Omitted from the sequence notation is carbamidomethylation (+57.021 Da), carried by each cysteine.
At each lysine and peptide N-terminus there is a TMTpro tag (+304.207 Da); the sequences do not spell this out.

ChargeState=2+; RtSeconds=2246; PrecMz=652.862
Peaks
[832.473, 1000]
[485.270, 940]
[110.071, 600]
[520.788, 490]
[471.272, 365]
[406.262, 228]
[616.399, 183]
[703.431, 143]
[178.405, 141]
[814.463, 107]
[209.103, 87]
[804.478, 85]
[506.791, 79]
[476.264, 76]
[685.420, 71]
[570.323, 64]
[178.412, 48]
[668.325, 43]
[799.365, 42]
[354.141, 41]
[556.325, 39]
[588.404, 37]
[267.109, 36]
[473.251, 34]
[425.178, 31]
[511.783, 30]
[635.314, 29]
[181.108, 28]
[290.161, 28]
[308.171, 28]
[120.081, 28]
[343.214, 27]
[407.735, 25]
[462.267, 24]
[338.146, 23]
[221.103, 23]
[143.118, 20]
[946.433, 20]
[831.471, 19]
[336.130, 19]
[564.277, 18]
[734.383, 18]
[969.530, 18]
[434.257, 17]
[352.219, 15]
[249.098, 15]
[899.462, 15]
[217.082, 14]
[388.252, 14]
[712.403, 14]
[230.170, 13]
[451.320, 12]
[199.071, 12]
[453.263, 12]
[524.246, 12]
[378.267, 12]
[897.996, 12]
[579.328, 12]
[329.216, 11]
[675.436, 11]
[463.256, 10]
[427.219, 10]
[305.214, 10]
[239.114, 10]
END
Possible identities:
1) TPISEHAVF 0.99
Molecular formula: C54[13C]7H94N12[15N]2O17; Calculated monoisotopic mass: 1303.7097 Da; Backbone bonds with an ion: 7 of 8; Protein match: Leucine--tRNA ligase, cytoplasmic (LARS1, Q9P2J5); Position in protein: 1139-1147; Species: Homo sapiens; Termini: one end was not made by the enzyme; Order not shown by the fragments: P2-I3
Fragment assignments: y4 at 473.251, y8 at 899.462, b1 at 406.262, b3 at 616.399, b4 at 703.431, b5 at 832.473, b6 at 969.530, b6^2 at 485.270, b7^2 at 520.788, b8^2 at 570.323, b4-18 at 685.420, b5-18 at 814.463, b6-18^2 at 476.264, b7-18^2 at 511.783, a1 at 378.267, a3 at 588.404, a4 at 675.436, a5 at 804.478, HA-28 internal at 181.108, SE-18 internal at 199.071, HA internal at 209.103, SE internal at 217.082, EH-28 internal at 239.114, EH-18 internal at 249.098, EH internal at 267.109, HAV internal at 308.171, SEH-18 internal at 336.130, EHA internal at 338.146, SEH internal at 354.141, SEHA internal at 425.178, PISE internal at 427.219, PISEH internal at 564.277, PISEHA internal at 635.314, H immonium at 110.071, F immonium at 120.081, tag ion at 305.214

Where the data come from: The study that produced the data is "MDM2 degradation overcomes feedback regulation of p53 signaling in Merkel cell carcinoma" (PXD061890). The sample was prepared from Homo sapiens. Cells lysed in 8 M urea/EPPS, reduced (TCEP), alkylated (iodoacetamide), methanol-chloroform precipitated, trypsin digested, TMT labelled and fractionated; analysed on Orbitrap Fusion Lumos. The protease here was trypsin. MS instrument: Orbitrap Fusion Lumos | fragmentation: HCD.